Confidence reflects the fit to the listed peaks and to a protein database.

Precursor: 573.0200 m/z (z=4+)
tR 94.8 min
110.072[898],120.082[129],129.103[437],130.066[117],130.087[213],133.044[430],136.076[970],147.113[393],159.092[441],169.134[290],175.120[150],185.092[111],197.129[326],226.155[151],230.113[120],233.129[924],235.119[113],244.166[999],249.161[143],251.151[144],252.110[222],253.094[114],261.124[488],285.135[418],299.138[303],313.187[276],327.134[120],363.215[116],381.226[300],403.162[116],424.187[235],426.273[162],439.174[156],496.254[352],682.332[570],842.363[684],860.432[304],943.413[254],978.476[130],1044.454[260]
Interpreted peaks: immonium H 110.07 | y1-H2O 129.10 | y1-NH3 130.09 | immonium C(cam) 133.04 | immonium Y 136.08 | y1 147.11 | immonium W 159.09 | a2 169.13 | b2 197.13 | y2-H2O 226.16 | int QT 230.11 | int PY-CO 233.13 | int HP 235.12 | y2 244.17 | int NH 252.11 | int DH 253.09 | int PY 261.12 | int YY-CO 299.14 | int YY 327.13 | y3-H2O 363.22 | y3 381.23 | int PYY 424.19 | int WDH 439.17 | y4 496.25 | y5 682.33 | y6 842.36 | y7 943.41 | y8 1044.45
Match: VPYYINHQTQTTC(+57.02)WDHPK picked at isotope +1
Confidence in the match: likely, 75%
Runners-up: VPYYINHETQTTC(+57.02)WDHPK - unlikely, 10%; something else - unlikely, 15%
Precursor neutral mass: 2288.051 Da (M+1 peak)

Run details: The specimen is from Homo sapiens. The sample: strain: HEK293T; material: cells; method: Q Exactive, data-dependent MS/MS. The proteins underwent trypsin digestion. Tandem mass spectra were obtained by HCD.